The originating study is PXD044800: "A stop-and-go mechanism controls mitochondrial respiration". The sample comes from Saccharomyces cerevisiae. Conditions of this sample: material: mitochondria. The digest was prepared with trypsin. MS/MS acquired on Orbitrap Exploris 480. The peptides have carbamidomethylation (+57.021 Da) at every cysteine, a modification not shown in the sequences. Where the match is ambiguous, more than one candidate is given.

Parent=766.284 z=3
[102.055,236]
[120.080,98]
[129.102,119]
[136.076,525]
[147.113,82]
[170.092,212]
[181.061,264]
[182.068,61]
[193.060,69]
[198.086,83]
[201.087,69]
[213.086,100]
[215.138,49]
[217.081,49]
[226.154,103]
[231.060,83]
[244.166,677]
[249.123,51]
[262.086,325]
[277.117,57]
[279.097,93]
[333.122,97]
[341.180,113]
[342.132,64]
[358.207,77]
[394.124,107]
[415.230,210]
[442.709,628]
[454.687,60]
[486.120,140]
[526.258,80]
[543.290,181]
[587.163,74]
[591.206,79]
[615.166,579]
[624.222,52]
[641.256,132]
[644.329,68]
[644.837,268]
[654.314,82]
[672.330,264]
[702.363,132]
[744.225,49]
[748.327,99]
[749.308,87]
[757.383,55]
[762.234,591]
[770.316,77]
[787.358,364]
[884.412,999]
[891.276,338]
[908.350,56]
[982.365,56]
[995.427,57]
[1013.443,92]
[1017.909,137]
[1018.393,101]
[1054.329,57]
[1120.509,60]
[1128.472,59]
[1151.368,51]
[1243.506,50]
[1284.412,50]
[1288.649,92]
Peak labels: 884.41 is y8 | 244.17 is y2 | 442.71 is y8^2 | 762.23 is b6 | 615.17 is b5 | 136.08 is immonium Y | 787.36 is y7 | 891.28 is b7 | 262.09 is b2 | 672.33 is y6 | 102.06 is immonium E | 415.23 is y4 | 543.29 is y5 | 486.12 is b4 | 641.26 is internal PDEQGN | 129.10 is y1-H2O | 341.18 is y3-NH3 | 394.12 is internal YDD | 226.15 is y2-H2O | 1018.39 is y17^2 | 213.09 is internal PD | 120.08 is immonium F | 333.12 is b3 | 279.10 is internal YD | 1013.44 is y9 | 231.06 is internal DD | 198.09 is b2-CH4SO | 147.11 is y1 | 654.31 is y6-H2O | 526.26 is y5-NH3 | 358.21 is y3 | 342.13 is internal DEP | 1128.47 is y10 | 277.12 is internal EF | 1054.33 is b8 | 1151.37 is b9-H2O | 249.12 is internal EF-CO | 1243.51 is y11 | 744.23 is b6-H2O
Candidate: NM(+15.99)AEEFEYDDEPDEQGNPK with an aluminium ion in place of three protons (+23.958 Da); the site is not settled - 0.90
Organism: Saccharomyces cerevisiae; Neutral mass: 2295.830 Da